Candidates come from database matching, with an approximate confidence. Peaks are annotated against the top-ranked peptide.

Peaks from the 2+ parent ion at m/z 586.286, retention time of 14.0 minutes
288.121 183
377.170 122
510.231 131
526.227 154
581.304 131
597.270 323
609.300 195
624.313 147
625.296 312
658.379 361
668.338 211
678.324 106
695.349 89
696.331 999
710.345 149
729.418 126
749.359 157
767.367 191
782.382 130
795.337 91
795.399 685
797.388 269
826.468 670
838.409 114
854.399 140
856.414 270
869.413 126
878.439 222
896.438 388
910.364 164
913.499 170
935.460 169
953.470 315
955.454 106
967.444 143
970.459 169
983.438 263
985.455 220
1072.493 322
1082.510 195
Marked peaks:
| m/z | ion |
|---|---|
| 377.170 | y4 |
| 856.414 | y9 |
| 985.455 | y10 |
| 1072.493 | y11 |
| 625.296 | b6 |
| 696.331 | b7 |
| 795.399 | b8 |
| 896.438 | b9 |
| 953.470 | b10 |
| 1082.510 | b11 |
| 767.367 | y8-H2O |
| 838.409 | y9-H2O |
| 967.444 | y10-H2O |
| 678.324 | b7-H2O |
| 878.439 | b9-H2O |
| 935.460 | b10-H2O |
| 668.338 | a7 |
| 288.121 | int SEA |
Putative peptide: VSEATHAVTGEA
Reliability: 0.99
Competing matches: n/a
Monoisotopic mass: 1170.5517 Da
Share of listed intensity explained: 55%
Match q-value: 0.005
Precursor neutral mass: 1170.557 Da
Specificity: one end was not made by the enzyme
Stretches of unproven order: A4-H6

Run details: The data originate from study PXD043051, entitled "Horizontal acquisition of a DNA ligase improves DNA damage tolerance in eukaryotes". Material from Adineta vaga was analysed. Sample conditions: material: whole animal soluble protein extract. The digestion used trypsin. Tandem mass spectra were obtained on timsTOF Pro.